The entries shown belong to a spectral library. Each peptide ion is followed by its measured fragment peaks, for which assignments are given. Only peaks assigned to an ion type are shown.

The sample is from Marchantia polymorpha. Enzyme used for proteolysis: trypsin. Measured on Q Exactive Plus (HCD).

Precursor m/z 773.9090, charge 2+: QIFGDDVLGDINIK
120.08, int 66 = immonium F
129.10, int 21 = y1-H2O
130.09, int 11 = y1-NH3
147.11, int 30 = y1
214.15, int 100 = a2
224.14, int 18 = b2-H2O
242.15, int 39 = b2
320.12, int 18 = FGD internal
372.19, int 15 = b3-NH3
374.24, int 20 = y3
435.15, int 29 = FGDD internal
487.32, int 24 = y4
659.26, int 14 = b6-NH3
659.37, int 50 = y6
764.90, int 56 = prec-H2O^2
871.53, int 18 = y8
986.55, int 22 = y9
1101.58, int 13 = y10
1158.60, int 39 = y11
1305.67, int 67 = y12
Conf.: 99%

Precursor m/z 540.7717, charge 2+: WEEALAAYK
129.10, int 31 = y1-H2O
130.09, int 16 = y1-NH3
136.08, int 32 = immonium Y
147.11, int 41 = y1
159.09, int 100 = immonium W
201.09, int 6 = EA internal
207.11, int 17 = AY-CO internal
235.11, int 9 = AY internal
256.16, int 6 = ALA internal
288.13, int 16 = a2
310.18, int 29 = y2
314.17, int 6 = EAL internal
316.13, int 16 = b2
381.21, int 23 = y3
452.25, int 23 = y4
532.26, int 14 = prec-NH3^2
565.33, int 14 = y5
636.37, int 26 = y6
747.40, int 11 = y7-H2O
765.41, int 63 = y7
876.44, int 17 = y8-H2O
894.45, int 47 = y8
Conf.: 99%

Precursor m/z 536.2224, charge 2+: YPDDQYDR
101.07, int 9 = immonium Q
112.09, int 5 = immonium R-NH3
136.08, int 100 = immonium Y
158.09, int 5 = y1-NH3
175.12, int 50 = y1
233.13, int 9 = a2
261.12, int 5 = b2
445.68, int 5 = y7-H2O^2
453.21, int 8 = y3
454.69, int 73 = y7^2
527.71, int 7 = prec-NH3^2
581.27, int 16 = y4
696.29, int 24 = y5
811.32, int 46 = y6
908.37, int 33 = y7
Conf.: 99%

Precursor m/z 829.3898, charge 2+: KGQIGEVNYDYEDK
101.11, int 11 = a1
129.10, int 100 = y1-H2O
130.09, int 23 = y1-NH3
136.08, int 27 = immonium Y
147.11, int 53 = y1
186.09, int 14 = GQ internal
186.12, int 9 = b2
244.13, int 8 = y2-H2O
262.14, int 76 = y2
296.17, int 8 = b3-H2O
297.16, int 11 = b3-NH3
299.17, int 10 = GQI internal
314.18, int 16 = b3
373.17, int 19 = y3-H2O
391.18, int 18 = y3
399.27, int 22 = a4
410.24, int 8 = b4-NH3
427.26, int 25 = b4
554.24, int 50 = y4
613.33, int 18 = b6
669.27, int 20 = y5
712.40, int 16 = b7
727.83, int 9 = y12-H2O^2
820.87, int 34 = prec-NH3^2
826.44, int 14 = b8
832.33, int 15 = y6
946.37, int 26 = y7
989.50, int 12 = b9
1045.44, int 20 = y8
1104.53, int 45 = b10
1174.49, int 11 = y9
1231.51, int 72 = y10
1267.58, int 14 = b11
1344.59, int 26 = y11
1396.63, int 23 = b12
1511.67, int 21 = b13
1529.67, int 34 = y13
Conf.: 99%